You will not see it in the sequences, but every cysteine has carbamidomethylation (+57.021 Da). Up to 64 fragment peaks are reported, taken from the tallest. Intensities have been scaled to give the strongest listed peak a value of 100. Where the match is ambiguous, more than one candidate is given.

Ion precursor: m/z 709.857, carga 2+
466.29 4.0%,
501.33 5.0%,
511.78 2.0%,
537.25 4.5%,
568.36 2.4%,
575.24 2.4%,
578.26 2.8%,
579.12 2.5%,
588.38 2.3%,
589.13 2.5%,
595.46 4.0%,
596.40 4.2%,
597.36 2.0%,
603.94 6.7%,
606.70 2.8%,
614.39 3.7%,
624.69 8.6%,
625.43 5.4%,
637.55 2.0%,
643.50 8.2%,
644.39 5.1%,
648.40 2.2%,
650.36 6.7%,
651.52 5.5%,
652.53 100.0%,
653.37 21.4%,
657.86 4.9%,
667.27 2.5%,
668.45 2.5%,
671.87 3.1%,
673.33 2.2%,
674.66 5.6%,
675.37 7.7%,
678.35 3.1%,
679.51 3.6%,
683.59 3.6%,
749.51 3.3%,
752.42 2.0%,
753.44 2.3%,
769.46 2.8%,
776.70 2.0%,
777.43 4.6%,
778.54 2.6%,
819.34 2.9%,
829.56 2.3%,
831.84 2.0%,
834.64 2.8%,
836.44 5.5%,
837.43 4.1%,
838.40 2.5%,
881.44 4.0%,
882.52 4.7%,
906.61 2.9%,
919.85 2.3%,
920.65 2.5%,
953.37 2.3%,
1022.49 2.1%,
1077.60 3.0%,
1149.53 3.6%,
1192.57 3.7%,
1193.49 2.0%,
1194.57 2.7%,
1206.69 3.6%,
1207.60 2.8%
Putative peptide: DPPSWSVLAGHSR[+10.0083] (99%)
Formula: C56[13C]6H93N15[15N]4O19
Intensity explained: 42%
Bond coverage: 7 of 12
Source protein: Talin-1 (TLN1, Q9Y490)
Protein's organism: Homo sapiens
Precursor neutral mass: 1417.699 Da
Order not fixed by the main ion series: P2-S4, G10-R13
Interpreted peaks:
  652.53 y12^2+
  643.50 y12-H2O^2+
  650.36 y6
  836.44 y8
  882.52 b8
  537.25 y5
  466.29 y4
  749.51 y7
  769.46 b7
  953.37 b9
  1022.49 y9

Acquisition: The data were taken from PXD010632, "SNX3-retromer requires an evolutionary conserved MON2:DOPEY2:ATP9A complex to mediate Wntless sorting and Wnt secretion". Sample organism: Homo sapiens. Sample details: strain: RPE-1; material: cell lysate; extract: GFP nanotrap immunoprecipitation; silac channels: GFP (light), GFP-SNX3 (medium), GFP-SNX12 (heavy). Protein digestion was performed with trypsin. The spectra come from LTQ Orbitrap Velos, and fragmentation was by CID. MS2 resolution: low (0.5 m/z tolerance).